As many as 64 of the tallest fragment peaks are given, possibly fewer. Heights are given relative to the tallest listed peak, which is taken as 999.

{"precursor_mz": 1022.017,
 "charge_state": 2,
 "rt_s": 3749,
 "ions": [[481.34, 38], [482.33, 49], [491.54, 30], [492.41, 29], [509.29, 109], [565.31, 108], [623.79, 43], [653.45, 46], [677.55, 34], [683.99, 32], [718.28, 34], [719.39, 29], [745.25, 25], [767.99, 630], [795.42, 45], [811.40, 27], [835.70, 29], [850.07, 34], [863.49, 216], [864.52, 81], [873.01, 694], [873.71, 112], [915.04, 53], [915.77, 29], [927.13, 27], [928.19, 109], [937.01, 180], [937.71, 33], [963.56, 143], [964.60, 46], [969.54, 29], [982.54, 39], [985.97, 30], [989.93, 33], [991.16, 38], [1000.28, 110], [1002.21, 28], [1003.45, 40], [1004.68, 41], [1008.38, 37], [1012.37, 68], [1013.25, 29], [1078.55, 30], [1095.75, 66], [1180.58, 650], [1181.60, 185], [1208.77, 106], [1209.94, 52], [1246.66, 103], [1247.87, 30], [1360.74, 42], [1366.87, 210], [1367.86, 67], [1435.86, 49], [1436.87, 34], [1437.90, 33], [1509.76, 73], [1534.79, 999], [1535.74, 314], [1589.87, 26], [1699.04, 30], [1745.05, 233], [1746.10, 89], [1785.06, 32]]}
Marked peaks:
y5: 565.31
y7 +MD: 811.40
y9 +SA: 969.54
y11 +PN: 1180.58
y12²⁺ +W: 683.99
y14 +PA: 1534.79
y14²⁺: 767.99
y16 +PI: 1745.05
y16²⁺: 873.01
y17²⁺ +Q: 937.01
b5: 509.29
b7 +PA: 677.55
b8 +W: 863.49
y17-H2O²⁺: 928.19
a5: 481.34
b8 13C: 864.52
y11 13C: 1181.60
y16 13C: 1746.10
Candidates, best first:
* AVQPIPAWPNSAMDGYGLR | near certain, 99%
Formula: C92H139N25O26S | Explained intensity: 63% | Species: Acidithiobacillus caldus | Measured neutral mass: 2042.019 Da

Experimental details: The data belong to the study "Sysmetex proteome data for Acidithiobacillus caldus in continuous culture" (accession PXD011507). Species of origin: Acidithiobacillus caldus. Reference proteome of the acidophilic sulfur-oxidising bacterium Acidithiobacillus caldus grown axenically in continuous culture, part of a biomining project studying planktonic and biofilm cells of single and mixed acidophile cultures on chalcopyrite. Experimental condition: strain: DSM 8584; genome: GCF_000175575.2; setting: axenic continuous culture, 38 °C; medium: Mackintosh basal salt medium with 5 mM potassium tetrathionate, pH 2.0. The protease here was trypsin. MS/MS on LTQ Orbitrap Elite, fragmentation by CID. Fragment m/z values are accurate only to about 0.5.